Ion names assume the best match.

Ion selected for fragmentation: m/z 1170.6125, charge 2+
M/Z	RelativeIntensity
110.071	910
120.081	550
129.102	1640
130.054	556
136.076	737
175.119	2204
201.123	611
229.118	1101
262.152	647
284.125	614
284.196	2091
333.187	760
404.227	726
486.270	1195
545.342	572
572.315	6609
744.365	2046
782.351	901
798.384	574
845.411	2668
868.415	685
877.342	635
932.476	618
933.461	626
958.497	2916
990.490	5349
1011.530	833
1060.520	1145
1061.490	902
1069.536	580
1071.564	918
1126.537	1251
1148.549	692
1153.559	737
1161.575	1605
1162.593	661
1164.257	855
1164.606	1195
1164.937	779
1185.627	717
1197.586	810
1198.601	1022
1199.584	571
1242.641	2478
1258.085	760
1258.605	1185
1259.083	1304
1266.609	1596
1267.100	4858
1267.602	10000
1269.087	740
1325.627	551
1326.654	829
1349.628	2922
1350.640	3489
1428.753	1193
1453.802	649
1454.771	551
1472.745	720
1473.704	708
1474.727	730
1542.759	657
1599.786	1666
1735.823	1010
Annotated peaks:
175.119 y1
262.152 y2
284.125 int. DPA
284.196 b3
333.187 y3
404.227 y4
572.315 y6
744.365 y8
845.411 y9
958.497 y10
1071.564 y11
1185.627 y12
1242.641 y13
1542.759 y15
1599.786 y16
Shortlist: {"GLLIDTQGNWGNILTGDPAAASR": "90%"}
Mods: none
Chemical formula: C101H162N30O34
Theoretical neutral mass: 2339.1870 Da
Bonds covered: 14 of 22
From protein: DNA topoisomerase (ATP-hydrolyzing) (Amuc_0128, B2ULS8)
Location: 77-99
Observed mass: 2339.210 Da
Stretches of unproven order: G1-L3, I4-Q7, N9-W10, G16-D17, P18-A19

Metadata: The biological material was derived from Akkermansia muciniphila ATCC BAA-835. The enzyme used for digestion was trypsin. Fragmentation was carried out by HCD, with Orbitrap Exploris 480 as the instrument.